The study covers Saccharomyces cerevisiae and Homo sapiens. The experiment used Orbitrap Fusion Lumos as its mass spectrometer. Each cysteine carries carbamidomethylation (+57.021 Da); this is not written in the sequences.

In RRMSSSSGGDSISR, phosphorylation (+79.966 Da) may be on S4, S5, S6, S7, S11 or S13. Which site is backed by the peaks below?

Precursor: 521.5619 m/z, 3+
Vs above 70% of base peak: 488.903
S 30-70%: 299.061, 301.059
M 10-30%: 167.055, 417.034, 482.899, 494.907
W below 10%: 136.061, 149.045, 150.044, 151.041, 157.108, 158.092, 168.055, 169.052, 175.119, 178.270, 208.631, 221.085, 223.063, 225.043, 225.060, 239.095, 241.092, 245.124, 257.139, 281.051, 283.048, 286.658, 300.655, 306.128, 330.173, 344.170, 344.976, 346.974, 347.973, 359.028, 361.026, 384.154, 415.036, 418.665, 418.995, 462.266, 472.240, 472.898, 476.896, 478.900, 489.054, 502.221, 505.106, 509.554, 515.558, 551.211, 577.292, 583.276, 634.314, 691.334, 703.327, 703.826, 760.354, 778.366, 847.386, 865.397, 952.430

The modified site is S4, giving RRMS(ph)SSSGGDSISR. S4 accounts for b4++ at 306.128 and y10 at 952.430, which S5 cannot do. ion(s): b4++ at 306.128, y9 at 865.397 and y10 at 952.430 | fits: S4 | does not fit: S6. The modification must be on S4, not on S7, to fit y8 at 778.366, y9 at 865.397 and y10 at 952.430.

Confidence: 0.98
Identified fragments:
y1 175.119
y4 462.266
y5 577.292
y6 634.314
y7 691.334
y8 778.366
y9 865.397
y10 952.430
b2++ 157.108
b4++ 306.128
b10++ 551.211
y1-NH3 158.092
y2-NH3 245.124
y8-H2O 760.354
y9-H2O 847.386
b4-H3PO4++ 257.139
b5-H3PO4++ 300.655
b6-H3PO4++ 344.170
b6-H2O++ 384.154
b10-H3PO4++ 502.221
prec-H3PO4+++ 488.903
prec-H2O+++ 515.558